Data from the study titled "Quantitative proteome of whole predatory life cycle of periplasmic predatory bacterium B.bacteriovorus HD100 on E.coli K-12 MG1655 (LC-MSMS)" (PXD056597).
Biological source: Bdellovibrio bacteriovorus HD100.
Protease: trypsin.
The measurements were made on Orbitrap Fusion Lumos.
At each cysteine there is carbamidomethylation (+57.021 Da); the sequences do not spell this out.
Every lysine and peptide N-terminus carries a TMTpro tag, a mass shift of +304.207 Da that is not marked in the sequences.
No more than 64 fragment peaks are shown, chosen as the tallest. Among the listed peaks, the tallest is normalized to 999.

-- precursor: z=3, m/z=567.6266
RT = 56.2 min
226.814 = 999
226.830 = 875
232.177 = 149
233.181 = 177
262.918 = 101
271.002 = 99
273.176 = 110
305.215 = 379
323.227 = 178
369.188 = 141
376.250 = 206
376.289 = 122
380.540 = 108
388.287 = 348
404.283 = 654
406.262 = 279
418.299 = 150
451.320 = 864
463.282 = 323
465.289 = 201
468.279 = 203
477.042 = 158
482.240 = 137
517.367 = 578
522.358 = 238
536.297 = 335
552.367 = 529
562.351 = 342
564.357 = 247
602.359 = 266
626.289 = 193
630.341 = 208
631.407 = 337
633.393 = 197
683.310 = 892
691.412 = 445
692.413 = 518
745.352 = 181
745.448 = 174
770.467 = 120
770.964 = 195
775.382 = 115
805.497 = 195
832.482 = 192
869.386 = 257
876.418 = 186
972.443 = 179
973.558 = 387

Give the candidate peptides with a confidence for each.
VINNSWGGSGYSR 99%

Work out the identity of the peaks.
482.240: y4, 626.289: y6, 683.310: y7, 869.386: y8, 404.283: b1, 517.367: b2, 631.407: b3, 745.448: b4, 832.482: b5, 376.289: a1, 305.215: cleaved tag

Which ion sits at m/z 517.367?
The ion at m/z 517.367 is b2, corresponding to the first 2 residues (VI), charge 1+.

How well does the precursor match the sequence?
The calculated m/z is 567.6274, so the error is -1.4 ppm.